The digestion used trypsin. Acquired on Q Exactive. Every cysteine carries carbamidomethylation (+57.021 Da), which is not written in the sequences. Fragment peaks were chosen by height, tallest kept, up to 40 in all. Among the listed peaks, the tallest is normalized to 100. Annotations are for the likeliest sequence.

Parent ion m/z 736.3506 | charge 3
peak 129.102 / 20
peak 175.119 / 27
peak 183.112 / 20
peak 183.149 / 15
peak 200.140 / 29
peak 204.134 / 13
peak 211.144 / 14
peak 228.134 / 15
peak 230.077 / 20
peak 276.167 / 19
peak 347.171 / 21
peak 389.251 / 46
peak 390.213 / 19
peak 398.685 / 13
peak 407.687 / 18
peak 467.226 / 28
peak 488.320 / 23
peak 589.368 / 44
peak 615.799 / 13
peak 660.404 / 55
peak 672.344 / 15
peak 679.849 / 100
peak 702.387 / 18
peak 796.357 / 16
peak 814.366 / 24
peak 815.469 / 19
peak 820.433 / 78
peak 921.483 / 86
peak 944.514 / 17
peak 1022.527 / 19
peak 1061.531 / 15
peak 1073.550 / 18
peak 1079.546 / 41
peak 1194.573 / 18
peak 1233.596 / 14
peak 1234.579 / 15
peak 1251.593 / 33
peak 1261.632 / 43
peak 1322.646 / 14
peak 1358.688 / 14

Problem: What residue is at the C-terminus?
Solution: Arginine, symbol R.

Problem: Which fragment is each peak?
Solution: 175.12 y1 +R | 276.17 y2 +T | 389.25 y3 +L | 488.32 y4 +V | 589.37 y5 +T | 660.40 y6 +A | 820.43 y7 +C | 921.48 y8 +T | 1022.53 y9 +T | 1079.55 y10 +G | 1194.57 y11 +D | 1251.59 y12 +G | 1322.65 y13 +A | 228.13 b2 +QV | 814.37 b8 | 1061.53 y10-H2O | 1233.60 y12-H2O | 1234.58 y12-NH3 | 467.23 b5-NH3 | 796.36 b8-H2O | 200.14 a2 | 230.08 internal-ND

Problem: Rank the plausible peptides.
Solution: QVANATNDAAGDGTTCATVLTR
P(correct): 99%
Another precursor seems to contribute: IPSTEEIADRVNK (2+, m/z 736.39): 211.14 b2 | 702.39 y6 | 815.47 y7 | 944.51 y8 | 1261.63 y11 | 1358.69 y12